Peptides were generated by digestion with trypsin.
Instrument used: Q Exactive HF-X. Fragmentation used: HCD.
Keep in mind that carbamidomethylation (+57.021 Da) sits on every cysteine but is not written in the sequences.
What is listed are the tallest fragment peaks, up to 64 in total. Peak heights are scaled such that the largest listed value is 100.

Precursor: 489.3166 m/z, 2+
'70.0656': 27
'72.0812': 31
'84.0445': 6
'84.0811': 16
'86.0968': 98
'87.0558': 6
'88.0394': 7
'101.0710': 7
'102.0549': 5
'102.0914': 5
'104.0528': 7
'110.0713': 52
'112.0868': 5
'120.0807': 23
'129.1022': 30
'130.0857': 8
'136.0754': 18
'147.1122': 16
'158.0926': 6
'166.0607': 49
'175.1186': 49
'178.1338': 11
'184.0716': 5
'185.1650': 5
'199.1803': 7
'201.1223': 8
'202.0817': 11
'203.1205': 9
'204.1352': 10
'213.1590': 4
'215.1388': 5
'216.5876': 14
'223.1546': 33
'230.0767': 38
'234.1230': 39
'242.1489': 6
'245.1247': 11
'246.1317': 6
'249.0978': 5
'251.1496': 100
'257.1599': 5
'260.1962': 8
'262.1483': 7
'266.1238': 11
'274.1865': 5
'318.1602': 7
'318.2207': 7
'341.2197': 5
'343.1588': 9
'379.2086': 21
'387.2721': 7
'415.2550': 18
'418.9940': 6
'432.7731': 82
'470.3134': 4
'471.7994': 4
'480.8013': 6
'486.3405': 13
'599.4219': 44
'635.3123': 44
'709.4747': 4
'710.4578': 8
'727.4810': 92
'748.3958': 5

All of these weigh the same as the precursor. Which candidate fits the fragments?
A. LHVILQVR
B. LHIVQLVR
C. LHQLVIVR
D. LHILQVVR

Answer C: LHQLVIVR. Matched fragment ions of the b and y series: 5 for A, 6 for B, 9 for C and 5 for D.

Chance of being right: 99%
Fragment assignments:
175.1186	y1
274.1865	y2
387.2721	y3
486.3405	y4
599.4219	y5
727.4810	y6
432.7731	y7(2+)
251.1496	b2
379.2086	b3
158.0926	y1-NH3
257.1599	y2-NH3
710.4578	y6-NH3
223.1546	a2
480.8013	prec-NH3(2+)
185.1650	internal LV-CO
213.1590	internal LV
242.1489	internal QL
266.1238	internal HQ
341.2197	internal QLV
72.0812	imm V
84.0445	imm Q-NH3
86.0968	imm L/I
101.0710	imm Q
110.0713	imm H
112.0868	imm R-NH3